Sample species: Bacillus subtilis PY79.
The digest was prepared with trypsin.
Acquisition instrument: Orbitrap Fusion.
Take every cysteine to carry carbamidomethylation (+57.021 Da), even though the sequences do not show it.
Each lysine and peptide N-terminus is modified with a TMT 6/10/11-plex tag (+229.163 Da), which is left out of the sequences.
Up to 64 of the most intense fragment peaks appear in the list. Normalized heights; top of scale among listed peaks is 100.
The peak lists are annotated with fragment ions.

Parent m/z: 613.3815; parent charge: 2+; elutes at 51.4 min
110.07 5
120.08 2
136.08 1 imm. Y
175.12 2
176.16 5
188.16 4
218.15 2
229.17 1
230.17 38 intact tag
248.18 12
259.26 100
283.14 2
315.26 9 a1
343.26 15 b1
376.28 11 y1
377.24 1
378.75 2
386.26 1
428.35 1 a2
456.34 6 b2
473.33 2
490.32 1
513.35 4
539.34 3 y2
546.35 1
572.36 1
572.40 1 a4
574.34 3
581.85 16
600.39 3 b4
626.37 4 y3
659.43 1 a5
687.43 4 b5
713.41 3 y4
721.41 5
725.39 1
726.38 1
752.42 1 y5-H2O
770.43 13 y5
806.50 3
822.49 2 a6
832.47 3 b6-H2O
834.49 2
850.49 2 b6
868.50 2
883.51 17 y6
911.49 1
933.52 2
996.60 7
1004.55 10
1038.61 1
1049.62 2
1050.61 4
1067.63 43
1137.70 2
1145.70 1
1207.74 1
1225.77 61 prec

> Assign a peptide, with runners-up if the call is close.
LLGSSYK, almost certain, 99%